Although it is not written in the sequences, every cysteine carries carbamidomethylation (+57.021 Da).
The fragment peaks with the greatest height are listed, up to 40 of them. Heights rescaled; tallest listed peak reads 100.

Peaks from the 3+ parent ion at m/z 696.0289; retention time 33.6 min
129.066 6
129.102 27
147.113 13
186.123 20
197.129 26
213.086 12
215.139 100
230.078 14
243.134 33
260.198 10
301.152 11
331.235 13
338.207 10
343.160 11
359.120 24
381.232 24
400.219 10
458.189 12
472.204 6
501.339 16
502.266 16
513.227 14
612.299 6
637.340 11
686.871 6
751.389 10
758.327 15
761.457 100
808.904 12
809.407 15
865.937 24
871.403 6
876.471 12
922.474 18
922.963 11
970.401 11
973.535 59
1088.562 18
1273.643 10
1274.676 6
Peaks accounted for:
215.14: a2
761.46: y7
973.54: y9
243.13: b2
129.10: y1-18
865.94: y16^2+
381.23: y7^2+
359.12: internal-NDE
186.12: internal-GK
922.47: y17^2+
1088.56: y10
502.27: internal-PYGLA
501.34: y5
809.41: y15^2+ 13C
230.08: internal-ND
331.24: y3
147.11: y1
213.09: internal-DP
808.90: y15^2+
876.47: y8
458.19: internal-NDEV
637.34: y12^2+
343.16: internal-IND
301.15: internal-GKD
260.20: y2
400.22: internal-VGKD
338.21: b3-18
751.39: y14^2+
686.87: y13^2+
472.20: internal-INDE
Interpretation: EIINDEVGKDPDPYGLAIK
Confidence: 99%
Precursor error: +0.9 ppm
Share of listed intensity explained: 86%
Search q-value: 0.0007
Protein: proteasome endopeptidase complex (ANN_25958, A0ABQ8S4Z2)
Residues: 255-273
Order not shown by the fragments: E1-I2, G8-K9, P13-Y14, G15-L16

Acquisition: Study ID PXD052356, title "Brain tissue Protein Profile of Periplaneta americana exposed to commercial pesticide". The sample under study is from Periplaneta americana. Recorded for this sample: material: brain tissue; treatment: commercial pesticide (Laxman Rekha). Enzyme used for proteolysis: trypsin. Instrument = Q Exactive; fragmentation = HCD.